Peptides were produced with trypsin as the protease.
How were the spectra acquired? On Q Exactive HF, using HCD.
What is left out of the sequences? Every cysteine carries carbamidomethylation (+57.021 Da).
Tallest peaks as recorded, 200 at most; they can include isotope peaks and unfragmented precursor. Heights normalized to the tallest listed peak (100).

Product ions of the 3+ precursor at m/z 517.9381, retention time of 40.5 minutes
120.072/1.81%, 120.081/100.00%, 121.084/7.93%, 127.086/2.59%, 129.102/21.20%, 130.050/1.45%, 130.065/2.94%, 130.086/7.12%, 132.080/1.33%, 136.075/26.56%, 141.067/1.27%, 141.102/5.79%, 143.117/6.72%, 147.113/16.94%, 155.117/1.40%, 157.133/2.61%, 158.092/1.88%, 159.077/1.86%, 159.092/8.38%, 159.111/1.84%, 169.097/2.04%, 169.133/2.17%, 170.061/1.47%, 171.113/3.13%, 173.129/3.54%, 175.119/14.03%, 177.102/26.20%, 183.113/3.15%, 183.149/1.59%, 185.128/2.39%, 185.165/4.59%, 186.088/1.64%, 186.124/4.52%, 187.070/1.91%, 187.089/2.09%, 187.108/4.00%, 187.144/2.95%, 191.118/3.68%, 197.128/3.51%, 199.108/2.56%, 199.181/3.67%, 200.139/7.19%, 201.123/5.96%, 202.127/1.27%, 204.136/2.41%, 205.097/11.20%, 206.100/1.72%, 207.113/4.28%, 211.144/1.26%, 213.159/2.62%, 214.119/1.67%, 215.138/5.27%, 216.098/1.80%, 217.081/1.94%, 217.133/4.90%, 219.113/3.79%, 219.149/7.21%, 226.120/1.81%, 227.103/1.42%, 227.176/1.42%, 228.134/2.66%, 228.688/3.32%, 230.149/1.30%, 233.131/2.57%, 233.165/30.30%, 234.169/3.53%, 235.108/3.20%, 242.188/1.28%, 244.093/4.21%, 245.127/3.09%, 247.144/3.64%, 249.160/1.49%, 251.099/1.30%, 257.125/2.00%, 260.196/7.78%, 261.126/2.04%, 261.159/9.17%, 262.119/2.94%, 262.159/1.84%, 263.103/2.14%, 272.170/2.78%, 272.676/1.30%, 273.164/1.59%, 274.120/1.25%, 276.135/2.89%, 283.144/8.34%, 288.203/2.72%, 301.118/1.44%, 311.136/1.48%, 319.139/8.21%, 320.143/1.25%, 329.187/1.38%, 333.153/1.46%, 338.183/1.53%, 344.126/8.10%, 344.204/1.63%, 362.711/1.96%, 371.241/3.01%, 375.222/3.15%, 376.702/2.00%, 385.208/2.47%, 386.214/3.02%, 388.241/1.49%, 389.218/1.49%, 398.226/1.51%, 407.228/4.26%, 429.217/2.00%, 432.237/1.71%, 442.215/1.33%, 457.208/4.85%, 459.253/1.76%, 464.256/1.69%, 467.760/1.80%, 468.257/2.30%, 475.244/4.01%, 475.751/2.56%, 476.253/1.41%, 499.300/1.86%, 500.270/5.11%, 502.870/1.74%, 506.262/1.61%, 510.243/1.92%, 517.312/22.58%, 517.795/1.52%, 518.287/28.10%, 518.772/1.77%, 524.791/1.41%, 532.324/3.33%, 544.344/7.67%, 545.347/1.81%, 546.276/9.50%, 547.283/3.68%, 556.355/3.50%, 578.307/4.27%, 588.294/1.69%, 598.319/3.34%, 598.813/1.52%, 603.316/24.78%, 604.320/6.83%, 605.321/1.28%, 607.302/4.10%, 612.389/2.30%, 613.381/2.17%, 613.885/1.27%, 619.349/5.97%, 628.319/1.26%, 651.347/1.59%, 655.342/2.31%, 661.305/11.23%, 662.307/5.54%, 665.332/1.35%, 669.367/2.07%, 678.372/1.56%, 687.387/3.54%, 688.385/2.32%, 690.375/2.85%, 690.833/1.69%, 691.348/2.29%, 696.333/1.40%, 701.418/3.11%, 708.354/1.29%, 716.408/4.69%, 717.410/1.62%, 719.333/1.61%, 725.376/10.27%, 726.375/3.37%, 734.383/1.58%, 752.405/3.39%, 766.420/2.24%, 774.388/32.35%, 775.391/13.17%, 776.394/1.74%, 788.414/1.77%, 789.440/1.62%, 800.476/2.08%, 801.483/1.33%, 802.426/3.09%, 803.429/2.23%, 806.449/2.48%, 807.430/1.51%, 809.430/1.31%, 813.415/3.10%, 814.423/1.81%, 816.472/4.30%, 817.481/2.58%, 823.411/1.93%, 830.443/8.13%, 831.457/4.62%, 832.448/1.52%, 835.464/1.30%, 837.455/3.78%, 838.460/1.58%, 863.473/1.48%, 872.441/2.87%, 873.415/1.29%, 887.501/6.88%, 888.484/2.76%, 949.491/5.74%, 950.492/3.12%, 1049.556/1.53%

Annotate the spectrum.
Imm-F (120.081), Imm-F isotope (121.084), y1-NH3 (158.092), y1 (175.119), y3++ (186.124), a3 (216.098), b3 (244.093), y6++ (344.204), y3 (371.241), y8++ (475.244), y9++ (524.791), y5 (556.355), y10++ (598.319), b6 (603.316), b6 isotope (604.320), b6 2nd isotope (605.321), y6 (687.387), y6 isotope (688.385), y7 (802.426), y7 isotope (803.429), y8 (949.491), y8 isotope (950.492)

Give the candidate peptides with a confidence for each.
GGEIFVFDMGKPVR (prob. 0.98)

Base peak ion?
m/z 120.081: Imm-F, the immonium ion of phenylalanine.

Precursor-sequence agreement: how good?
m/z calculated: 517.9378. Resulting error: +0.6 ppm.

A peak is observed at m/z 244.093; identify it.
Ion b3 is the peak at m/z 244.093: the first 3 residues (GGE), charge 1+.

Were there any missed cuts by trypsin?
No missed cleavages.